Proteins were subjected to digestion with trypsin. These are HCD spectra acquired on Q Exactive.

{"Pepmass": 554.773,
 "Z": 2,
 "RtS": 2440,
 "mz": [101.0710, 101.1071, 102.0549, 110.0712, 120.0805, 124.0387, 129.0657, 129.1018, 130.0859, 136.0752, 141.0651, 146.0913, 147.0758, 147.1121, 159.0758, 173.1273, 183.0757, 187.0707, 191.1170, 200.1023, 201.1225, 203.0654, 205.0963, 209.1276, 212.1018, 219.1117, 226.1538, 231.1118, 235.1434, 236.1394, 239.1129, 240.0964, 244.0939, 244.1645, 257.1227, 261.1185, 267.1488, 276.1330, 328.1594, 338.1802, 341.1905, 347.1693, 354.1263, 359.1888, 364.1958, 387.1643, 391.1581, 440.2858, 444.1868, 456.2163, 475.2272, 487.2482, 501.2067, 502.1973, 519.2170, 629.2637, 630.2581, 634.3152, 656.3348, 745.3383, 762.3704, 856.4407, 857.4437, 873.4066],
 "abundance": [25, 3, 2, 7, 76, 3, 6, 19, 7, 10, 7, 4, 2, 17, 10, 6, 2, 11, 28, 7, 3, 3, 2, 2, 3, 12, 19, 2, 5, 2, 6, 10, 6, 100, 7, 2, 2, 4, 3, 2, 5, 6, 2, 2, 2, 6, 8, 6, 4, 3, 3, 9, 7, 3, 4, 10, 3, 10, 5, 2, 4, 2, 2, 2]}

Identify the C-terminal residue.
K = lysine.

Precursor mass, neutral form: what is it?
1107.531 Da [(m/z − 1.00728) × 2].

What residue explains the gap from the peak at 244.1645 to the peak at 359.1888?
The observed gap, 115.0243, agrees with the residue mass of aspartate (D), 115.0269.

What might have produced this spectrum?
* FAQQFGADPK (99%)

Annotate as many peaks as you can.
147.1121 y1 | 244.1645 y2 | 359.1888 y3 | 487.2482 y5 | 634.3152 y6 | 762.3704 y7 | 219.1117 b2 | 347.1693 b3 | 475.2272 b4 | 129.1018 y1-H2O | 130.0859 y1-NH3 | 226.1538 y2-H2O | 873.4066 y8-NH3 | 191.1170 a2 | 129.0657 int. GA | 159.0758 int. AD-CO | 187.0707 int. AD | 200.1023 int. AQ | 205.0963 int. FG | 257.1227 int. QQ | 276.1330 int. QF | 328.1594 int. AQQ | 391.1581 int. FGAD | 101.0710 Imm-Q | 101.1071 Imm-K | 120.0805 Imm-F

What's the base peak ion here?
Assignment for m/z 244.1645: y2, i.e. the last 2 residues (PK), charge 1+.

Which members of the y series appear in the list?
y1, y2, y3, y5, y6 and y7.

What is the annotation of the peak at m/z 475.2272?
m/z 475.2272 is assigned as b4, that is, the first 4 residues (FAQQ), charge 1+.

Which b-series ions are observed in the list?
b2, b3 and b4.